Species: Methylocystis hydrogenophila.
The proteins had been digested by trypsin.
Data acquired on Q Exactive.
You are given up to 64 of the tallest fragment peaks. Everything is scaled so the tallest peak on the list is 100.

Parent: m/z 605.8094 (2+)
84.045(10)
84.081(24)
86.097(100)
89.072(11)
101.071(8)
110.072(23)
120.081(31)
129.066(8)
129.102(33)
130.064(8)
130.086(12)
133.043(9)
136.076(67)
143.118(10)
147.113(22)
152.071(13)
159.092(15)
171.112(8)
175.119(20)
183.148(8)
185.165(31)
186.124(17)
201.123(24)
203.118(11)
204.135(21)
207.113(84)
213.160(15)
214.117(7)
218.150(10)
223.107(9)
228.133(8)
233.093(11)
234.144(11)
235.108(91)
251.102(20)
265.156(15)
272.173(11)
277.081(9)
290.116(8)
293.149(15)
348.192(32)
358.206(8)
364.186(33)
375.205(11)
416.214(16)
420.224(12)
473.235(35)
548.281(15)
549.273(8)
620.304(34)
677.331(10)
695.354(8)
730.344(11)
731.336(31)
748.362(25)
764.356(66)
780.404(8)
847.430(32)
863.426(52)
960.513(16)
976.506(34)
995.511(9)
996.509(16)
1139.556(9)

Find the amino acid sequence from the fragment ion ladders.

The precursor at m/z 605.8094 with charge 2+ has a neutral mass of 1209.604 Da.

Starting from water plus a proton (19.018), the y series reads from the C-terminus:
y1 147.113: +128.095 = K
y2 234.144: +87.031 = S
y3 420.224: +186.080 = W
y ion 548.281: +128.057 = possibly Q, or A + G
y ion 677.331: +129.050 = E
y ion 764.356: +87.025 = S
y ion 863.426: +99.070 = V
y ion 976.506: +113.080 = L/I
Remaining mass between the last y ion and MH+: 234.11 = possibly A + Y, or F + S, or H + P

Beginning at a proton (1.007), read the b ions from the N-terminus:
b2 235.108: +234.101 = possibly A + Y, or F + S, or H + P
b3 348.192: +113.084 = L/I

That gives (234.101 Da)LVSE(128.057 Da)WSK; these steps do not settle the rest. L stands for leucine or isoleucine, which have the same mass.

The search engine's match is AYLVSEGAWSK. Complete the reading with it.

234.101 Da is AY, whose residues add up to 234.100.
128.057 Da is GA, whose residues add up to 128.059.
Peptide mass: 1209.603 Da (calculated).

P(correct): 99%
Peak annotations:
  84.045 E-H2O immonium
  84.081 K-NH3 immonium
  86.097 L/I immonium
  101.071 int(GA-CO)
  129.066 int(GA)
  129.102 y1-H2O
  130.086 y1-NH3
  136.076 Y immonium
  147.113 y1
  159.092 W immonium
  185.165 int(LV-CO)
  207.113 a2
  213.160 int(LV)
  234.144 y2
  235.108 b2
  348.192 b3
  420.224 y3
  548.281 y5
  677.331 y6
  764.356 y7
  863.426 y8
  976.506 y9